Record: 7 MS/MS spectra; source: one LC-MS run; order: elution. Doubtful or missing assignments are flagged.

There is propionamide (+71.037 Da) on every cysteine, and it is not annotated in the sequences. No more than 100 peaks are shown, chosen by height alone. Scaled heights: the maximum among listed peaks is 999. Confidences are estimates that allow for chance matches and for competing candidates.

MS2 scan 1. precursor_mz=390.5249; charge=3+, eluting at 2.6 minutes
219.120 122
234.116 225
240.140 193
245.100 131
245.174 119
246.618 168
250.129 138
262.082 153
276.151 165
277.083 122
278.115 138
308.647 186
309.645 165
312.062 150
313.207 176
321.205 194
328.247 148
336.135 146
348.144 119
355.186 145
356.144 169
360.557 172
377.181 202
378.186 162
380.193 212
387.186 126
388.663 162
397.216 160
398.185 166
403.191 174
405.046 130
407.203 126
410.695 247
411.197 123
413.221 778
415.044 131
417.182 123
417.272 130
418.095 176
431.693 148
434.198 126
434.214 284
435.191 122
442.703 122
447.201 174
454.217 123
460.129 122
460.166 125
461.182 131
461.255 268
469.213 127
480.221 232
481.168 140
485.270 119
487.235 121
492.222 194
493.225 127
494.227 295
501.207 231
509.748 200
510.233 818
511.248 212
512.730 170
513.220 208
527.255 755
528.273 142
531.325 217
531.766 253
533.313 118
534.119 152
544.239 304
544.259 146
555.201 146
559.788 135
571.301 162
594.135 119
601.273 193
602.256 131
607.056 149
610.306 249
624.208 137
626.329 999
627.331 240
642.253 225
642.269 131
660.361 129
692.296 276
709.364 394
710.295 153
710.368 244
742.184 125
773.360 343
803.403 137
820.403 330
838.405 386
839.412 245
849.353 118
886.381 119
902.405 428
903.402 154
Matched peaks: 276.15 is y2 +EK, 413.22 is y3 +H, 527.26 is y4 +N, 626.33 is y5 +V, 773.36 is y6 +M(ox), 387.19 is y6++, 902.41 is y7 +E, 397.22 is b4, 544.24 is b5 +M(ox), 510.23 is y4-NH3, 709.36 is y6-CH4SO, 355.19 is y6-CH4SO++, 838.41 is y7-CH4SO, 442.70 is y7-H2O++, 480.22 is int VNHE, 627.33 is y5 isotope, 710.37 is y6-CH4SO isotope, 839.41 is y7-CH4SO isotope, 903.40 is y7 isotope
Sequences that fit: {"AT(-h2o)LEM(ox)VNHEK": 0.65, "ATLE(-h2o)M(ox)VNHEK": 0.25}
Positional isomers that this scan does not fully resolve.
Protein match: Neurofilament medium polypeptide (NEFM, P07197)
Position in protein: 159-168

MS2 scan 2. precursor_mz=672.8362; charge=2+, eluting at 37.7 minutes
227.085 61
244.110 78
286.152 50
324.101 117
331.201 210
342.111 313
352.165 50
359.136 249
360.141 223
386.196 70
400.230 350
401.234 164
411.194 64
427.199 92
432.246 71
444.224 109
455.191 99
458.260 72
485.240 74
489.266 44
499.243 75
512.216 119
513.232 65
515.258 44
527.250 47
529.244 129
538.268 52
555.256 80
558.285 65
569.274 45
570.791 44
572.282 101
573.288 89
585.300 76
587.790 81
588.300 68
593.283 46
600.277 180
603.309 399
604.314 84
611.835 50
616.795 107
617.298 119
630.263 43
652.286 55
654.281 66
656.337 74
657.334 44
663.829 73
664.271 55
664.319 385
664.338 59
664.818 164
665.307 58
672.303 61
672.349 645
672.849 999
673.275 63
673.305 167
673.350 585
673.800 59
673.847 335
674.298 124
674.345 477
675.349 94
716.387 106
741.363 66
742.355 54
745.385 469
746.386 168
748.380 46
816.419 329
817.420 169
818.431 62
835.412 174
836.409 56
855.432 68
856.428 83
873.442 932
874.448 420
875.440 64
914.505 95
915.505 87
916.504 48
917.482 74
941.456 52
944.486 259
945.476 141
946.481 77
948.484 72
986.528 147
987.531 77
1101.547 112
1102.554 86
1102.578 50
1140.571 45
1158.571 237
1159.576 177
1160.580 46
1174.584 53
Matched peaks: 331.20 is y3 +PSK, 432.25 is y4 +T, 489.27 is y5 +G, 603.31 is y7 +GG, 745.39 is y9 +AA, 816.42 is y10 +A, 873.44 is y11 +G, 986.53 is y12 +L, 1101.55 is y13 +D, 1158.57 is y14 +G, 244.11 is b2 +WG, 359.14 is b3 +D, 529.24 is b5 +LG, 600.28 is b6 +A, 742.36 is b8 +AA, 585.30 is y7-H2O, 656.34 is y8-H2O, 855.43 is y11-H2O, 1140.57 is y14-H2O, 570.79 is y14-H2O++, 572.28 is a6, 663.83 is precursor-H2O++, 664.32 is precursor-NH3++, 604.31 is y7 isotope, 657.33 is y8-H2O isotope, 664.82 is precursor-NH3++ isotope, 746.39 is y9 isotope, 817.42 is y10 isotope, 818.43 is y10 2nd isotope, 874.45 is y11 isotope, 987.53 is y12 isotope, 1102.55 is y13 isotope, 1159.58 is y14 isotope, 1160.58 is y14 2nd isotope
Sequences that fit: {"WGDLGAAAGGGTPSK": 0.99}
Protein match: cAMP-dependent protein kinase type II-beta regulatory subunit (PRKAR2B, P31323)
Position in protein: 58-72
Order not shown by the fragments: P13-K15

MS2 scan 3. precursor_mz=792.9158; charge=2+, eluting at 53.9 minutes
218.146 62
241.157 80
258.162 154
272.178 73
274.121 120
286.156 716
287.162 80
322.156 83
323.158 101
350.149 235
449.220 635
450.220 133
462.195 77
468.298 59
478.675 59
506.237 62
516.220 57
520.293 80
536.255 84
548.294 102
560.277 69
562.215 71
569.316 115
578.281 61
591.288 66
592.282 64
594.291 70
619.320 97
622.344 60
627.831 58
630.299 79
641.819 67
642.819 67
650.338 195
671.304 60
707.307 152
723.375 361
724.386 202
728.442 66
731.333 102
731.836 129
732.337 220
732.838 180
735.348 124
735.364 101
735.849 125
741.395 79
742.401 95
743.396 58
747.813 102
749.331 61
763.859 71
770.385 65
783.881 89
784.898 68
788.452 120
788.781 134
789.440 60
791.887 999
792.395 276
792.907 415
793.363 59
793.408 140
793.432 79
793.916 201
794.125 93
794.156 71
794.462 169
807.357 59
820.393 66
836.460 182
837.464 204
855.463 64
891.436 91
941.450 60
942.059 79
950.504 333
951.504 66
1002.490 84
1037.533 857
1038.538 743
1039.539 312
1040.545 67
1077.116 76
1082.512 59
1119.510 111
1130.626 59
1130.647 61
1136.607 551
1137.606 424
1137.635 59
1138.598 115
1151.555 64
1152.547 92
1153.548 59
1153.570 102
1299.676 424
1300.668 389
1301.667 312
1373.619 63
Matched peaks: 468.30 is y4, 723.38 is y7 +D(-h2o)GT, 836.46 is y8 +I, 950.50 is y9 +N, 1037.53 is y10 +S, 1136.61 is y11 +V, 1299.68 is y12 +Y, 650.34 is y12++, 286.16 is b2 +VW, 449.22 is b3 +Y, 548.29 is b4 +V, 641.82 is y12-NH3++, 732.34 is b6-NH3, 941.45 is b8-H2O, 258.16 is a2, 520.29 is a4, 322.16 is int WY-CO, 350.15 is int WY, 536.26 is int WYVS, 287.16 is b2 isotope, 450.22 is b3 isotope, 951.50 is y9 isotope, 1038.54 is y10 isotope, 1039.54 is y10 2nd isotope, 1040.55 is y10 3rd isotope, 1137.61 is y11 isotope, 1300.67 is y12 isotope, 1301.67 is y12 2nd isotope
Sequences that fit: {"VWYVSNID(-h2o)GTHIAK": 0.55, "VWYVSNIDGT(-h2o)HIAK": 0.35}
Positional isomers that this scan does not fully resolve.
Protein match: Glucose-6-phosphate isomerase (GPI, P06744)
Position in protein: 181-194

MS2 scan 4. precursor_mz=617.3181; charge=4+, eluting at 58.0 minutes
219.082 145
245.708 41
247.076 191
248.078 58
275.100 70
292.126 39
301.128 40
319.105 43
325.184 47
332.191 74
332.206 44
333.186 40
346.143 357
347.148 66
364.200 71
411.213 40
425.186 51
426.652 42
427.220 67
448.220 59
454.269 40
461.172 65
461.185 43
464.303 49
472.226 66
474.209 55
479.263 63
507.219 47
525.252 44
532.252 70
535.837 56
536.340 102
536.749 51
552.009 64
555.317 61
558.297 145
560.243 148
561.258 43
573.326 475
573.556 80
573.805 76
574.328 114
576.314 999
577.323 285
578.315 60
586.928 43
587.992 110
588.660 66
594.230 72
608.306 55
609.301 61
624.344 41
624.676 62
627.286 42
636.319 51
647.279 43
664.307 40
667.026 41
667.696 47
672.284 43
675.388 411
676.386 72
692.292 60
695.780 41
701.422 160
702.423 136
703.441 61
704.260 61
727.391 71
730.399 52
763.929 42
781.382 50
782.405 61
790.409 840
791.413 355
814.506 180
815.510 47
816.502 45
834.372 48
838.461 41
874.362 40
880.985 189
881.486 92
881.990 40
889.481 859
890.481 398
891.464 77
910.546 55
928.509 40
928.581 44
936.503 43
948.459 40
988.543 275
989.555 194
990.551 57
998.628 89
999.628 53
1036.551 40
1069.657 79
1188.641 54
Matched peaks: 573.33 is y5, 701.42 is y6 +K, 814.51 is y7 +L, 464.30 is y8++ +L, 998.63 is y9 +A, 1069.66 is y10 +A, 763.93 is y14++, 880.99 is y16++ +PH, 727.39 is y19+++ +YQQ, 555.32 is y5-H2O, 936.50 is y17-NH3++, 560.24 is b5-H2O, 574.33 is y5 isotope, 702.42 is y6 isotope, 815.51 is y7 isotope, 881.49 is y16++ isotope, 881.99 is y16++ 2nd isotope, 999.63 is y9 isotope
Sequences that fit: {"ASQYQQPHENDVAALLKPISEK": 0.90}
Protein match: Adenylyl cyclase-associated protein 2 (CAP2, P40123)
Position in protein: 92-113
Order not shown by the fragments: A1-Q3, Y4-Q6, P7-H8, E9-V12, P18-K22

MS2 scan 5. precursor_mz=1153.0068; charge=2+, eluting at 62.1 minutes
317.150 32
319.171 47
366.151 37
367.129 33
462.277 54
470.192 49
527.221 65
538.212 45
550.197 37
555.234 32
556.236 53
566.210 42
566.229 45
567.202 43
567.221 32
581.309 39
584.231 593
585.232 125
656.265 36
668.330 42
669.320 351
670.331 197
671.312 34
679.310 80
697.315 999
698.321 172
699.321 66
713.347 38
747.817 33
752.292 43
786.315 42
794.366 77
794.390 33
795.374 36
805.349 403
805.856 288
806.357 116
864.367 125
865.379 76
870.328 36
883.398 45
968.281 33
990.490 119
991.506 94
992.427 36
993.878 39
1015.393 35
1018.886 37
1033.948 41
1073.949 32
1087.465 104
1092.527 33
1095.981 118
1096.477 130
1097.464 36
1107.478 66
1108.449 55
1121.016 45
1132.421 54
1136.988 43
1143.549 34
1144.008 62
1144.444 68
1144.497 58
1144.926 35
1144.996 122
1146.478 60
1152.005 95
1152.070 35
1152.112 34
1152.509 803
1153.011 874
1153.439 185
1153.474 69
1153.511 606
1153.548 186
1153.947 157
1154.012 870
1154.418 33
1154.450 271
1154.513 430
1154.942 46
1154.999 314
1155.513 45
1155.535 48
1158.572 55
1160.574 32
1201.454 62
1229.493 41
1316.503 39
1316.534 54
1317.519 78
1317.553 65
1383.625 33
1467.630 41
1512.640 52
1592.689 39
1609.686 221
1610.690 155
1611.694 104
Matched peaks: no assignments
Sequences that fit: not identified

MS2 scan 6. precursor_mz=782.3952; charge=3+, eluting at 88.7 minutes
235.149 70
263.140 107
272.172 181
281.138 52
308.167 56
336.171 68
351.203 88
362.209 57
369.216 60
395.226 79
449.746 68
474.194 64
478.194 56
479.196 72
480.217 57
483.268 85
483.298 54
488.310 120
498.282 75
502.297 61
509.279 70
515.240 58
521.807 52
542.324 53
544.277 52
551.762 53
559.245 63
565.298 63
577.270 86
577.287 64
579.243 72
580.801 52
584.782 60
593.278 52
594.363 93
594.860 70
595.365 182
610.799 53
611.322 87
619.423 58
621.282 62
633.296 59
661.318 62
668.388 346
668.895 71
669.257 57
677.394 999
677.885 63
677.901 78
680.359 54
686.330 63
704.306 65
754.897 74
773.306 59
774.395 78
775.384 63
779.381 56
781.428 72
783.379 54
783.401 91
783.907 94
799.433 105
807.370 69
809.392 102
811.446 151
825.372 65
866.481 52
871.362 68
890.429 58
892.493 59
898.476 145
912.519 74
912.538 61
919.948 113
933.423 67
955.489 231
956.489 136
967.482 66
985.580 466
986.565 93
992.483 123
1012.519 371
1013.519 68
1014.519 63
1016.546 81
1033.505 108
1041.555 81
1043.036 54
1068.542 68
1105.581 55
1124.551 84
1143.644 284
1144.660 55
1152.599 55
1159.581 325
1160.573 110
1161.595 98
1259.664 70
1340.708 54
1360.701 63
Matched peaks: 483.27 is y4, 611.32 is y6 +GA, 811.45 is y8 +LS, 898.48 is y9 +S, 449.75 is y9++, 955.49 is y10 +G, 1012.52 is y11 +G, 1159.58 is y12 +F, 680.36 is y14++ +TV, 992.48 is y19++, 263.14 is b2 +VY, 362.21 is b3 +V, 509.28 is b4 +F, 1033.51 is y20-NH3++, 235.15 is a2, 478.19 is int FSQD, 956.49 is y10 isotope, 1013.52 is y11 isotope, 1014.52 is y11 2nd isotope
Sequences that fit: {"VYVFSQDFTVFGGSLSGAHAQK": 0.99}
Protein match: Propionyl-CoA carboxylase beta chain, mitochondrial (PCCB, P05166)
Position in protein: 119-140
Order not shown by the fragments: V1-Y2, S5-F8, T9-V10, L15-S16, G17-A18, H19-K22

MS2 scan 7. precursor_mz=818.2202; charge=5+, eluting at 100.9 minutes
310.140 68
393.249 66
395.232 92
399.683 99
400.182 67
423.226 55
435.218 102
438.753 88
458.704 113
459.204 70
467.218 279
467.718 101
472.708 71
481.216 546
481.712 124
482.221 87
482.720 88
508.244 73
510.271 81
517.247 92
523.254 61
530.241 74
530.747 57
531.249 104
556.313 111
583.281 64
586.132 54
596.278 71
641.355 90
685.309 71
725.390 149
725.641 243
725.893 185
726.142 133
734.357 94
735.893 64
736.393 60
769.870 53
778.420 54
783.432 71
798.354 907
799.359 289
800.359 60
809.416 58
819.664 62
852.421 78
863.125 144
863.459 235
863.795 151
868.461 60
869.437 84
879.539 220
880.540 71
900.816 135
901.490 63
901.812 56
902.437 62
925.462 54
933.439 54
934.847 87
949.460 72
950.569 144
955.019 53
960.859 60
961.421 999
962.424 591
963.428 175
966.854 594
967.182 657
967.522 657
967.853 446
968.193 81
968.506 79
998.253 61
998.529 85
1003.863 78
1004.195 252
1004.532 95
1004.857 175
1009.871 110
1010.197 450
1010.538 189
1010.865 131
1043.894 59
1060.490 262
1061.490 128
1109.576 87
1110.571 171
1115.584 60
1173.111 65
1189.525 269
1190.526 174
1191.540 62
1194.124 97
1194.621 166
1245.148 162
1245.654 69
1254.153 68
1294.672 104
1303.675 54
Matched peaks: 393.25 is y3 +VFK, 556.31 is y4 +Y, 879.54 is y7 +PIL, 950.57 is y8 +A, 783.43 is y13++, 1194.12 is y22++, 863.13 is y24+++ +VT, 900.82 is y25+++ +I, 966.85 is y27+++ +PT, 1009.87 is y28+++ +E, 530.24 is b4, 798.35 is b7 +PGN, 399.68 is b7++, 961.42 is b8 +Y, 481.22 is b8++, 1060.49 is b9 +V, 1189.53 is b10 +E, 472.71 is b8-NH3++, 685.31 is b12-H2O++, 400.18 is b7++ isotope, 799.36 is b7 isotope, 800.36 is b7 2nd isotope, 863.46 is y24+++ isotope, 863.80 is y24+++ 2nd isotope, 880.54 is y7 isotope, 962.42 is b8 isotope, 963.43 is b8 2nd isotope, 967.18 is y27+++ isotope, 967.52 is y27+++ 2nd isotope, 967.85 is y27+++ 3rd isotope, 1061.49 is b9 isotope, 1190.53 is b10 isotope, 1194.62 is y22++ isotope
Sequences that fit: {"(fo)-VMDRPGNYVEPTIVTGLGHDASIAHTETFAPILYVFK": 0.35}

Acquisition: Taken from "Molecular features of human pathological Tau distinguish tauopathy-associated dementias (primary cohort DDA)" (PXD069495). In terms of species, the sample is from Homo sapiens. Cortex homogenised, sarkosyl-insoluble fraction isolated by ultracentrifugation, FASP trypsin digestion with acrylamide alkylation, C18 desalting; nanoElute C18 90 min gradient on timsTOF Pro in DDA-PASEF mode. Sample details: material: cerebral cortex; clinical group: chronic traumatic encephalopathy; extract: sarkosyl-insoluble fraction. Digestion: trypsin. Which instrument? timsTOF Pro.